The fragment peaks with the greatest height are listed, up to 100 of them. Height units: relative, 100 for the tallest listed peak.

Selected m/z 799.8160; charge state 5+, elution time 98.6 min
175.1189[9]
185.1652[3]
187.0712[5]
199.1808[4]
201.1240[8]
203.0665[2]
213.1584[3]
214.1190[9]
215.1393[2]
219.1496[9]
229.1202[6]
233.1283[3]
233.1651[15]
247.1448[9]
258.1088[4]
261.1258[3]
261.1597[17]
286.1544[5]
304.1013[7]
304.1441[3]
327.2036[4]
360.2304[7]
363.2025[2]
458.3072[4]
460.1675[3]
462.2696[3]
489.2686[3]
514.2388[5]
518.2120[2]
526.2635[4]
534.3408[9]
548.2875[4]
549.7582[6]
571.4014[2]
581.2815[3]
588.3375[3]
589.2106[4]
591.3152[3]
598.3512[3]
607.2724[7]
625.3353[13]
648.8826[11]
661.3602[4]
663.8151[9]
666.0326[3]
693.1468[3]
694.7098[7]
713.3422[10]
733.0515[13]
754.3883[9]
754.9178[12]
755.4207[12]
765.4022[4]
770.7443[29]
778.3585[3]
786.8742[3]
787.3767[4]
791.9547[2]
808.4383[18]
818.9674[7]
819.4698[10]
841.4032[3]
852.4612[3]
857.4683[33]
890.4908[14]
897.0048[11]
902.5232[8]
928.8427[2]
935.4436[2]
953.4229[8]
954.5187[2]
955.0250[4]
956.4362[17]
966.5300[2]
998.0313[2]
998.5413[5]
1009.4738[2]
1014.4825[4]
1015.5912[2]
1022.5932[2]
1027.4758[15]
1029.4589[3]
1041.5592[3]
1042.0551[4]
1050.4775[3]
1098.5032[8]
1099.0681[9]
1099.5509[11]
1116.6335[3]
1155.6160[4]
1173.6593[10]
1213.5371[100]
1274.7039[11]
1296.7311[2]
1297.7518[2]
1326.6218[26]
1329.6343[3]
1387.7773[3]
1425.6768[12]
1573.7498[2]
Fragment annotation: 1213.5371 (b12), 857.4683 (y23+++), 770.7443 (y21+++), 1326.6218 (b13), 808.4383 (y22+++), 956.4362 (b9), 261.1597 (int(FL)), 1027.4758 (b10), 233.1651 (int(FL-CO)), 890.4908 (y24+++), 733.0515 (y20+++), 625.3353 (b6), 755.4207 (y13++ M+1), 754.9178 (y13++), 1425.6768 (b14), 648.8826 (y11++), 897.0048 (y16++), 819.4698 (y14++ M+1), 175.1189 (y1), 247.1448 (int(VF)), 754.3883 (b7), 1099.0681 (y20++), 219.1496 (int(VF-CO)), 534.3408 (y4), 201.1240 (int(VE-CO)), 1098.5032 (b11), 818.9674 (y14++), 360.2304 (int(IVF)), 694.7098 (y19+++), 229.1202 (int(VE)), 998.5413 (y18++ M+1), 187.0712 (int(DA)), 1042.0551 (y19++ M+1), 526.2635 (b5), 258.1088 (int(DAA)), 1155.6160 (y21++), 955.0250 (y17++ M+1), 489.2686 (int(FLID)), 233.1283 (a2), 841.4032 (b8), 261.1258 (b2), 213.1584 (int(IV)), 1041.5592 (y19++), 598.3512 (y16+++), 185.1652 (int(IV-CO)), 1296.7311 (y11), 203.0665 (int(SD)), 998.0313 (y18++), 966.5300 (y26+++), 954.5187 (y17++), 1009.4738 (b10-H2O)
First choice: PYPPAVESDAADIVFLIDSSDGVKPDGIAHIRDFVIR (prob. 50%) / YPPPAVESDAADIVFLIDSSDGVKPDGIAHIRDFVIR (prob. 25%)
Precursor neutral mass: 3994.044 Da

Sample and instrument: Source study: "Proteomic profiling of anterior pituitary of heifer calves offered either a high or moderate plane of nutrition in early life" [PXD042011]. organism=Bos taurus. The study asks how an enhanced plane of nutrition in early life affects the anterior pituitary proteome of heifer calves. Calves were fed a high or moderate plane of nutrition from 3 to 21 weeks of age. Anterior pituitary tissue was then harvested for label-free proteomics. Experimental condition: material: anterior pituitary; time: 21 weeks of age. Proteolysis: trypsin. Fragmentation by HCD; spectra measured on Q Exactive HF.